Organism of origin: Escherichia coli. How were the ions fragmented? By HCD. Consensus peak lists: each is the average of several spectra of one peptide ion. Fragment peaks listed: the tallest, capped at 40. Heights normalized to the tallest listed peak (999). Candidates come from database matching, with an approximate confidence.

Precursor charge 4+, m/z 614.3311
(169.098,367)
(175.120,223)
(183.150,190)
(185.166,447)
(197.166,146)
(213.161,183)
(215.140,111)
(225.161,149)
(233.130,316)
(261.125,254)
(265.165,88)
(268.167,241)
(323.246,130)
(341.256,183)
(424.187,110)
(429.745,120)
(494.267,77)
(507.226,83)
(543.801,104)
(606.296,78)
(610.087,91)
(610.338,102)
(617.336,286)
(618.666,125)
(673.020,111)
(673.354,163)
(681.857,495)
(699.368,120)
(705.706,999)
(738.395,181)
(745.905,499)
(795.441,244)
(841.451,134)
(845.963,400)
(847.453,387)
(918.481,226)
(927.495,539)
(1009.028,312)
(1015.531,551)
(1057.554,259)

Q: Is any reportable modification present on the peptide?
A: No, nothing to report.

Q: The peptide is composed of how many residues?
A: Residue count: 20.

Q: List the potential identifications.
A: {"KLVPYYTVQEFVESLETPRR": "confident, 99%"}

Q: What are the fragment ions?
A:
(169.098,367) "unassigned"
(175.120,223) "y(1)"
(183.150,190) "unassigned"
(185.166,447) "int. LV-CO"
(197.166,146) "unassigned"
(213.161,183) "int. LV"
(215.140,111) "unassigned"
(225.161,149) "b(2)-NH3"
(233.130,316) "int. PY-CO"
(261.125,254) "int. PY"
(265.165,88) "y(4)++"
(268.167,241) "unassigned"
(323.246,130) "b(3)-H2O"
(341.256,183) "b(3)"
(424.187,110) "unassigned"
(429.745,120) "y(7)++"
(494.267,77) "y(8)++"
(507.226,83) "unassigned"
(543.801,104) "y(9)++"
(606.296,78) "unassigned"
(610.087,91) "precursor-NH3++++"
(610.338,102) "precursor-NH3++++ iso1"
(617.336,286) "y(10)++"
(618.666,125) "y(15)+++"
(673.020,111) "y(16)+++"
(673.354,163) "y(11)-NH3++"
(681.857,495) "y(11)++"
(699.368,120) "unassigned"
(705.706,999) "unassigned"
(738.395,181) "y(18)+++"
(745.905,499) "y(12)++"
(795.441,244) "y(13)++"
(841.451,134) "y(7)-NH3"
(845.963,400) "y(14)++"
(847.453,387) "b(7)-H2O"
(918.481,226) "y(15)-H2O++"
(927.495,539) "y(15)++"
(1009.028,312) "y(16)++"
(1015.531,551) "unassigned"
(1057.554,259) "y(17)++"

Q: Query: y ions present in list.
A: y1, y4, y7, y8, y9, y10, y11, y12, y13, y14, y15, y16, y17 and y18.

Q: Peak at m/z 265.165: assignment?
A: The signal at m/z 265.165 is annotated y(4)++: the last 4 residues (TPRR), charge 2+.